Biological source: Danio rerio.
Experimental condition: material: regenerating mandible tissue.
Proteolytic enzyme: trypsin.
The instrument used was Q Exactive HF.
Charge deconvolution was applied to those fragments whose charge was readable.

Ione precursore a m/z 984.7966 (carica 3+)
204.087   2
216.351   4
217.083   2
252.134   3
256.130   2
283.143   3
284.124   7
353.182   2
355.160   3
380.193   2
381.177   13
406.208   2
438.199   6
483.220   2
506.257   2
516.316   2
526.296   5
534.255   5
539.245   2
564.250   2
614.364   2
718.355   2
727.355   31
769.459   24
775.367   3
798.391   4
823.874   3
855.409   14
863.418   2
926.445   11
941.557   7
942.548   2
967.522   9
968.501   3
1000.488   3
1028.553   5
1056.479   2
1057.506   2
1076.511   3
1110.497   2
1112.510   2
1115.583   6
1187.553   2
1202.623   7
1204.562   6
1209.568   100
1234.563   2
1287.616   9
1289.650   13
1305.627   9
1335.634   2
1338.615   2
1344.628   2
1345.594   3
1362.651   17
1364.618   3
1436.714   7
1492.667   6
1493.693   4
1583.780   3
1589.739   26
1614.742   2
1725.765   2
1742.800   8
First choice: GAPGPPGPSGPQGFTGPPGEPGEAGAP(+15.99)GPMGPR with an M+1 precursor
Probability: 0.70
Competing matches: GAPGPPGPSGPQGFTGPPGEPGEAGAPGPM(+15.99)GPR with an M+1 precursor (prob. 0.20)
The fragments leave the site open.
Protein: Chihuahua (col1a1a, Q6U1J5); Organism: Danio rerio; Measured neutral mass: 2951.368 Da (M+1 peak)
Labelled peaks for the first candidate:
204.087   2 <?>
216.351   4 <?>
217.083   2 <?>
252.134   3 <PGP internal>
256.130   2 <TGP internal>
283.143   3 <b4+>
284.124   7 <PGE internal>
353.182   2 <TGPP internal>
355.160   3 <PGEA internal>
380.193   2 <b5+>
381.177   13 <PPGE internal>
406.208   2 <PGPPG internal>
438.199   6 <PGEPG internal>
483.220   2 <PGEAGA internal>
506.257   2 <?>
516.316   2 <?>
526.296   5 <?>
534.255   5 <?>
539.245   2 <?>
564.250   2 <?>
614.364   2 <?>
718.355   2 <b9+>
727.355   31 <y7+>
769.459   24 <?>
775.367   3 <b10+>
798.391   4 <y8+>
823.874   3 <y18++>
855.409   14 <y9+>
863.418   2 <?>
926.445   11 <y10+>
941.557   7 <?>
942.548   2 <?>
967.522   9 <?>
968.501   3 <?>
1000.488   3 <b12+>
1028.553   5 <?>
1056.479   2 <?>
1057.506   2 <b13+>
1076.511   3 <?>
1110.497   2 <?>
1112.510   2 <y12+>
1115.583   6 <?>
1187.553   2 <b14-NH3+>
1202.623   7 <?>
1204.562   6 <b14+>
1209.568   100 <y13+>
1234.563   2 <?>
1287.616   9 <b15-H2O+>
1289.650   13 <?>
1305.627   9 <b15+>
1335.634   2 <?>
1338.615   2 <y14+>
1344.628   2 <b16-H2O+>
1345.594   3 <b16-NH3+>
1362.651   17 <b16+>
1364.618   3 <?>
1436.714   7 <?>
1492.667   6 <y16+>
1493.693   4 <?>
1583.780   3 <?>
1589.739   26 <y17+>
1614.742   2 <?>
1725.765   2 <b20-NH3+>
1742.800   8 <b20+>